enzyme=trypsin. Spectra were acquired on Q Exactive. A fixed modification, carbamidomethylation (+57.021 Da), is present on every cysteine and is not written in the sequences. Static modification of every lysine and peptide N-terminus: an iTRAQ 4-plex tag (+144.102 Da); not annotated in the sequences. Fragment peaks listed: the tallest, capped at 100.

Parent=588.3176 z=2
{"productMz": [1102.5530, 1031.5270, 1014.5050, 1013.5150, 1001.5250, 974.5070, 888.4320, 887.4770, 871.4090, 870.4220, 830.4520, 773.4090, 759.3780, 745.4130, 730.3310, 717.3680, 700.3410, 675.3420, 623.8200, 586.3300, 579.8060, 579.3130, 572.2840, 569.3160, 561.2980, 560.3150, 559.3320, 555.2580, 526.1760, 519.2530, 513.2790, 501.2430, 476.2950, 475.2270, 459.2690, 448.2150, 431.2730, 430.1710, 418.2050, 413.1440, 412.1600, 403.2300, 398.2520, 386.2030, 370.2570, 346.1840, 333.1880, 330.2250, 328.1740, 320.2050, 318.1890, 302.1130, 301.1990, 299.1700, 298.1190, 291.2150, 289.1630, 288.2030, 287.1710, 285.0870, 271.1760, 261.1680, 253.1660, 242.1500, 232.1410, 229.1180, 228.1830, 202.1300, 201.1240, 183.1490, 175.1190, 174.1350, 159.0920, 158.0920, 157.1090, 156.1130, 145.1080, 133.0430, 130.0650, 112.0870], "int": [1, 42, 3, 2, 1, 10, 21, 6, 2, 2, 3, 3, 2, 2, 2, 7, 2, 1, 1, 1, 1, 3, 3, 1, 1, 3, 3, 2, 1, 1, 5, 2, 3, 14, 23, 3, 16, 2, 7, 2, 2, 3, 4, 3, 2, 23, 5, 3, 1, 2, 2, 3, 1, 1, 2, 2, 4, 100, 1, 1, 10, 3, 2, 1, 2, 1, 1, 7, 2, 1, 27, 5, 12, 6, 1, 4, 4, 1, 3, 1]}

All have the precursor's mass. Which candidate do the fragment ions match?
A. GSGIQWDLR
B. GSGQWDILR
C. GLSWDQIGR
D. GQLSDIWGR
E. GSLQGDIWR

The answer is A. Matching the b and y ions to the spectrum gives 14 for A, 10 for B, 5 for C, 5 for D and 6 for E.

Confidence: high
Assignments: 112.0870 = imm. R-NH3; 145.1080 = cleaved tag; 157.1090 = y1-H2O; 158.0920 = y1-NH3; 159.0920 = imm. W; 174.1350 = a1; 175.1190 = y1; 201.1240 = internal DL-CO; 202.1300 = b1; 229.1180 = internal DL; 242.1500 = internal IQ; 261.1680 = a2; 271.1760 = y2-NH3; 288.2030 = y2; 289.1630 = b2; 299.1700 = internal GIQ; 302.1130 = internal WD; 318.1890 = a3; 328.1740 = b3-H2O; 346.1840 = b3; 386.2030 = y3-NH3; 403.2300 = y3; 430.1710 = internal QWD; 431.2730 = a4; 459.2690 = b4; 569.3160 = b5-H2O; 572.2840 = y4-NH3; 579.3130 = p-H2O++; 579.8060 = p-NH3++; 700.3410 = y5-NH3; 717.3680 = y5; 745.4130 = a6; 773.4090 = b6; 830.4520 = y6; 870.4220 = b7-H2O; 871.4090 = b7-NH3; 887.4770 = y7; 888.4320 = b7; 974.5070 = y8; 1001.5250 = b8